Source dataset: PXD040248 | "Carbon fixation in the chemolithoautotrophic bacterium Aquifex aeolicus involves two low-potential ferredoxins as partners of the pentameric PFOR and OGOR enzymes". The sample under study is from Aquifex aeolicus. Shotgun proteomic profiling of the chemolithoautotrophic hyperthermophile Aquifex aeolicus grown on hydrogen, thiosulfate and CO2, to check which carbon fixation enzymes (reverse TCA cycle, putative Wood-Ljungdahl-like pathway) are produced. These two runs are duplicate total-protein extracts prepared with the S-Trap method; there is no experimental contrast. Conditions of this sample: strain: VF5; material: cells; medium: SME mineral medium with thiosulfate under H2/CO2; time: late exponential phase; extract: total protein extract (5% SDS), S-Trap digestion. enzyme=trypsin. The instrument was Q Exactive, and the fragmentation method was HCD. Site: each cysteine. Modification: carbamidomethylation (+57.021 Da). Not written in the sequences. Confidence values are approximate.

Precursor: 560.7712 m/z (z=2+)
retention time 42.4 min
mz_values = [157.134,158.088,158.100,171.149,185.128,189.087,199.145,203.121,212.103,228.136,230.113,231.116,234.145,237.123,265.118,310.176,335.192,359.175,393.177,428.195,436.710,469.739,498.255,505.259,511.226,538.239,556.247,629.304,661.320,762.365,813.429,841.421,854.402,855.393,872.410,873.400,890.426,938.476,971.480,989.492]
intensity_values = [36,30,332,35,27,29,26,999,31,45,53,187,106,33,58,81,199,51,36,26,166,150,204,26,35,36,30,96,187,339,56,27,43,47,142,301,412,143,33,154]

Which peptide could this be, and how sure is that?
MVQTYYTSK
Confidence in the match: 99%
Other candidates: none

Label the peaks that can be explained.
189.087 internal TS | 203.121 a2+ | 212.103 internal QT-H2O | 228.136 internal VQ | 230.113 internal QT | 231.116 b2+ | 234.145 y2+ | 237.123 internal TY-CO | 265.118 internal TY | 335.192 y3+ | 359.175 b3+ | 393.177 internal QTY | 436.710 y7-H2O++ | 498.255 y4+ | 661.320 y5+ | 762.365 y6+ | 872.410 y7-H2O+ | 873.400 y7-NH3+ | 890.426 y7+ | 971.480 y8-H2O+ | 989.492 y8+

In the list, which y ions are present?
y2, y3, y4, y5, y6, y7 and y8.

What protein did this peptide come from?
Propionate--CoA ligase (acs, O67872), residues 283 to 291.